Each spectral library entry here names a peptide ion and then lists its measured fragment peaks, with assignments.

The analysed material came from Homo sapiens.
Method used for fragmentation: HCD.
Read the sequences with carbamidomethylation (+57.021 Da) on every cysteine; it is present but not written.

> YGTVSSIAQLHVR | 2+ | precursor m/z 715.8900
110.072	852	H immonium
120.081	316	?
129.102	266	?
130.087	68	?
131.082	268	int GT-CO
136.076	542	Y immonium
147.113	140	?
155.119	80	?
159.077	245	int GT
159.113	124	int VS-CO
173.129	197	?
175.120	280	y1
187.108	105	int VS
221.092	265	b2
251.150	94	int LH
274.187	130	y2
304.130	375	b3-H2O
322.140	407	b3
375.203	197	?
403.198	119	b4-H2O
411.247	193	y3
505.791	75	y9^2
524.331	128	y4
605.301	93	?
605.637	86	?
634.864	51	?
637.639	160	?
637.977	148	?
643.980	96	?
647.345	87	?
652.392	192	y5
706.886	103	parent-H2O^2
708.362	99	b7
723.428	504	y6
798.373	78	?
836.513	232	y7
852.912	177	?
923.546	337	y8
1010.575	999	y9
1109.646	149	y10
Confidence in the match: 0.99

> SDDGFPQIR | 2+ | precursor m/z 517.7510
110.072	25	?
115.051	67	?
120.081	209	F immonium
129.103	43	?
131.082	47	?
157.061	174	?
173.129	129	?
175.072	150	a2
175.119	119	y1
199.181	30	?
201.123	48	?
203.067	205	b2
226.119	86	int PQ
231.062	39	int DD
257.161	63	y4^2
277.120	27	?
288.083	49	int DDG
288.203	90	y2
300.082	28	b3-H2O
305.113	50	?
318.093	74	b3
339.202	31	int PQI
357.104	40	b4-H2O
375.115	60	b4
389.146	24	?
416.262	32	y3
420.141	49	?
470.260	25	?
476.177	58	?
477.164	31	?
494.189	85	?
496.289	80	y4-NH3
513.315	999	y4
660.385	84	y5
704.392	26	?
717.404	268	y6
806.429	32	?
807.429	42	?
832.432	295	y7
947.456	32	y8
Confidence in the match: 0.99